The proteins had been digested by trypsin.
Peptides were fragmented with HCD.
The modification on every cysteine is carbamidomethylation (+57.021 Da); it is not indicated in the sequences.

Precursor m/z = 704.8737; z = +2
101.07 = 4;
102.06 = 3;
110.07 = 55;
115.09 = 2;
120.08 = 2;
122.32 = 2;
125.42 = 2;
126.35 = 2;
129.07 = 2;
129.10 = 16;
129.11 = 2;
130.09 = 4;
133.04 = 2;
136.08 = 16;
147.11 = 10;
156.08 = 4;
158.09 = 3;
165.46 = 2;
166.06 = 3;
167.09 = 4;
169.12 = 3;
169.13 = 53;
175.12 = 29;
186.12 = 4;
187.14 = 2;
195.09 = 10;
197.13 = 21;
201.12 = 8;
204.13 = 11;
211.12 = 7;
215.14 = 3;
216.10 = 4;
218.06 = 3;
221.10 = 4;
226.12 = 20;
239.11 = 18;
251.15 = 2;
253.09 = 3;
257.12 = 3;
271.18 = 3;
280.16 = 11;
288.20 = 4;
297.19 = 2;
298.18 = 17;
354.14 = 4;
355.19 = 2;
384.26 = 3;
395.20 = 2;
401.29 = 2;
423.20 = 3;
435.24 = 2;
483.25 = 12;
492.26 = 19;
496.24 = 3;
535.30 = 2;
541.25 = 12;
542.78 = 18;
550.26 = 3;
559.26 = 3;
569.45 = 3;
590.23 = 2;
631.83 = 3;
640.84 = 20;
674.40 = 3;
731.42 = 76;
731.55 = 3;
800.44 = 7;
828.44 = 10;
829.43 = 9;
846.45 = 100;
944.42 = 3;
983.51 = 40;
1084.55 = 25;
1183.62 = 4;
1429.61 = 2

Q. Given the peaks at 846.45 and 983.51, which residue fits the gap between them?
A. Delta = 137.06; match: histidine (H) (residue mass 137.06).

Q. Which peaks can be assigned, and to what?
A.
175.12  y(1) +R
288.20  y(2) +L
401.29  y(3) +L
674.40  y(5) +CL
731.42  y(6) +G
846.45  y(7) +N[Deamidated]
983.51  y(8) +H
492.26  y(8)(2+)
1084.55  y(9) +T
542.78  y(9)(2+)
1183.62  y(10) +V
640.84  y(11)(2+) +P
129.07  b(2) +GA
226.12  b(3) +P
158.09  y(1)-17
271.18  y(2)-17
384.26  y(3)-17
829.43  y(7)-17
631.83  y(11)-18(2+)
101.07  a(2)
169.13  internal PV-28
197.13  internal PV
201.12  internal VT
211.12  internal TH-28
218.06  internal GC
221.10  internal TH-18
239.11  internal TH
253.09  internal HN[Deamidated]
280.16  internal PVT-18
298.18  internal PVT
354.14  internal THN[Deamidated]
435.24  internal PVTH
110.07  immonium H
133.04  immonium C(cam)

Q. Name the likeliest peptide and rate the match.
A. GAPVTHN[Deamidated]GCLLLR
Est. probability: 0.99
Alternative assignments: none in contention

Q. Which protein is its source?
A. Ras-interacting protein 1 (RASIP1, Q5U651), residues 455 to 467.